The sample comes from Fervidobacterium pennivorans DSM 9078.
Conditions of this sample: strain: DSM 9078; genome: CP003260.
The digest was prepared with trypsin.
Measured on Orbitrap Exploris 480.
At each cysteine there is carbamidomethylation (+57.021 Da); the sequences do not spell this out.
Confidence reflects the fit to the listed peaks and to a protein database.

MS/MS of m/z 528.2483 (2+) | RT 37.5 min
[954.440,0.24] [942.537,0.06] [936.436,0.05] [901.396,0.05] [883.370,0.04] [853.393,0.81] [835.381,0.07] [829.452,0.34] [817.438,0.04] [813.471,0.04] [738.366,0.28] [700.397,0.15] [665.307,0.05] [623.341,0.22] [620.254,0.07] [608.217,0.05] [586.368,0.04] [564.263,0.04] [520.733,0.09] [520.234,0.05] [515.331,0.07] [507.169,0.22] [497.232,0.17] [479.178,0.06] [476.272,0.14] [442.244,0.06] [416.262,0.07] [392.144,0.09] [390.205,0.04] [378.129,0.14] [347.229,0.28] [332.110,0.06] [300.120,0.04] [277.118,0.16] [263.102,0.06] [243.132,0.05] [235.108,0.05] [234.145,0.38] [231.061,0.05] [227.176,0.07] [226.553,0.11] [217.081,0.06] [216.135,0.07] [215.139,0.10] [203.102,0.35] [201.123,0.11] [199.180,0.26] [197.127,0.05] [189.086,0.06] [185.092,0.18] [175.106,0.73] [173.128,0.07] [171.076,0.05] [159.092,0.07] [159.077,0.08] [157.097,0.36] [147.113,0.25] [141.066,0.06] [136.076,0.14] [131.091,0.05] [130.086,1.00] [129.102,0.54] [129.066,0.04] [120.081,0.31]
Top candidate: TTDDFELSK, probability 0.75; alternatively TTDDFEISK, probability 0.25
I/L variants: identical fragment masses.
Measured neutral mass: 1054.482 Da
Interpreted peaks (top candidate): y1-NH3 (130.086), y7 (853.393), a2 (175.106), y1-H2O (129.102), y2 (234.145), b2 (203.102), imm F (120.081), y3 (347.229), y6 (738.366), y1 (147.113), y8 (954.440), DDFE internal (507.169), y5 (623.341), b2-H2O (185.092), FE internal (277.118), y4 (476.272), DDF internal (378.129), LS internal (201.123), EL-CO internal (215.139), DFE internal (392.144), y2-H2O (216.135), y7-H2O (835.381), LS-CO internal (173.128), TDDF internal (479.178), TD-CO internal (189.086), TDD internal (332.110), TD internal (217.081), DF internal (263.102), EL internal (243.132), y8-H2O (936.436), y1-NH3 M+1 (131.091), DD internal (231.061), DF-CO internal (235.108), FEL internal (390.205), b3-H2O (300.120)